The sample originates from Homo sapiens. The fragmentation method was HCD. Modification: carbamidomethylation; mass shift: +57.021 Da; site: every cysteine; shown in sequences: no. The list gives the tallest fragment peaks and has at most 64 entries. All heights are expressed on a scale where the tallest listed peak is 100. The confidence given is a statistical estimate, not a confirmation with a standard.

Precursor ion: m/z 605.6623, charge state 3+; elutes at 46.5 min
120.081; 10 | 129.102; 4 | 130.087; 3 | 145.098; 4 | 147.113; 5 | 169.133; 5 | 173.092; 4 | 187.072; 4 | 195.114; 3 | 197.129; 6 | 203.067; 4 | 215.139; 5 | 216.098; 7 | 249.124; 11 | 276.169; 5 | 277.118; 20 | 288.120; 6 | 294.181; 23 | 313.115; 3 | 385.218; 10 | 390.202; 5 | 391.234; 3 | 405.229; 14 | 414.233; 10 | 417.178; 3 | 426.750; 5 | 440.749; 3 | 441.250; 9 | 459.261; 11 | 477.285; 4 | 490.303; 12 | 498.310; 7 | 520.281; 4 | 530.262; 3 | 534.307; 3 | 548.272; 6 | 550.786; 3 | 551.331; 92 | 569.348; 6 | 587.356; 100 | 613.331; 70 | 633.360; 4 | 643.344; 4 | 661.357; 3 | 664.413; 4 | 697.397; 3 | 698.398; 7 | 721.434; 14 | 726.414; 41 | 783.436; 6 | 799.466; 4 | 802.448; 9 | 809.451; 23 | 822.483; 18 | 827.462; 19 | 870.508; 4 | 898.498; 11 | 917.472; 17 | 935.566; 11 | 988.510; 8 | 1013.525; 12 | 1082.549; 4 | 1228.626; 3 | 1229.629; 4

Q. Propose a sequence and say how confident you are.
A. RLDLDLTADSQPPVFK
Estimated confidence: 99%
Not ruled out: none found

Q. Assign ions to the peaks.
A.
y_1: 147.113
y_2: 294.181
y_3^2+: 197.129
y_4: 490.303
y_5: 587.356
y_7: 802.448
y_8: 917.472
y_9: 988.510
b_3: 385.218
b_5: 613.331
b_6: 726.414
b_7: 827.462
b_7^2+: 414.233
b_8: 898.498
b_9: 1013.525
b_10^2+: 550.786
b_11: 1228.626
y_1-18: 129.102
y_1-17: 130.087
y_2-18: 276.169
b_7-18: 809.451
b_7-18^2+: 405.229
b_8-18^2+: 440.749
b_10-18: 1082.549
a_7: 799.466
a_8: 870.508
internal TA-28: 145.098
internal TA: 173.092
internal AD: 187.072
internal PP: 195.114
internal DS: 203.067
internal LT: 215.139
internal SQ: 216.098
internal TAD: 288.120
internal PPVF: 441.250
imm(F): 120.081
b_11 13C: 1229.629

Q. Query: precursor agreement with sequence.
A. Theory gives m/z 605.6597; the error is then +4.2 ppm.

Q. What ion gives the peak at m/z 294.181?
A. The signal at m/z 294.181 is annotated y_2: the last 2 residues (FK), charge 1+.

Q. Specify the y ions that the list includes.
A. y1, y2, y3, y4, y5, y7, y8 and y9.